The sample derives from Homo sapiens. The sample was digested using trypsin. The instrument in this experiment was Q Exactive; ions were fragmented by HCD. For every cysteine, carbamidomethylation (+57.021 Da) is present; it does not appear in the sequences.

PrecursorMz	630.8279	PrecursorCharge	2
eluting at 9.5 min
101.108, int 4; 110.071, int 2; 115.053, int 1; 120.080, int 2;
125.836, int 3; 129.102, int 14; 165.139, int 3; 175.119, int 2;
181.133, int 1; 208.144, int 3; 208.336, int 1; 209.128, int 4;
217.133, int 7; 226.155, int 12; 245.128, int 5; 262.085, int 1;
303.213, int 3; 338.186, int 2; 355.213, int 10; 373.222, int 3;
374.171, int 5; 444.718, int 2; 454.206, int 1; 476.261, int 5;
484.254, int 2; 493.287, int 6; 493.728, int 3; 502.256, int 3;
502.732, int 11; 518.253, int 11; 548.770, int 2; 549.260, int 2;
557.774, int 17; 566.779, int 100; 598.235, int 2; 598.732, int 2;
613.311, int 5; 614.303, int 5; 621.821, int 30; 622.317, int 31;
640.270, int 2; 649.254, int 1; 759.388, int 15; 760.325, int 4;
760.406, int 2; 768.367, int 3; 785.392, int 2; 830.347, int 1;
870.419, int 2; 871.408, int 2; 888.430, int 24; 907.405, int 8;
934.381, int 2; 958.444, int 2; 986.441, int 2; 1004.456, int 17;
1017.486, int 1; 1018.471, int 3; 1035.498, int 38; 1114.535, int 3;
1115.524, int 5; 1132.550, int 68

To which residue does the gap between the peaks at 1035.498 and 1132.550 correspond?
Gap of 97.052 observed, consistent with residue mass 97.053 for proline (P).

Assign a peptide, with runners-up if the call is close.
KPFEEHW[Trp->Kynurenin]RK
Conf.: fairly high, 90%

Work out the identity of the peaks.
{"a1": 101.11, "imm. H": 110.07, "imm. F": 120.08, "y1-H2O": 129.10, "b2-H2O": 208.14, "b2-NH3": 209.13, "int PF-CO": 217.13, "b2": 226.16, "int PF": 245.13, "y2": 303.21, "b3-H2O": 355.21, "b3": 373.22, "int PFE": 374.17, "y6^2": 444.72, "y3-NH3": 476.26, "b4-H2O": 484.25, "y3": 493.29, "y7^2": 518.25, "b8-H2O^2": 548.77, "b8-NH3^2": 549.26, "b8^2": 557.77, "y8^2": 566.78, "prec-H2O^2": 621.82, "prec-NH3^2": 622.32, "int PFEEH": 640.27, "y5": 759.39, "b6": 768.37, "int PFEEHW[Trp->Kynurenin]": 830.35, "y6-H2O": 870.42, "y6-NH3": 871.41, "y6": 888.43, "b7": 958.44, "y7-H2O": 1017.49, "y7-NH3": 1018.47, "y7": 1035.50, "b8": 1114.54, "y8-NH3": 1115.52, "y8": 1132.55}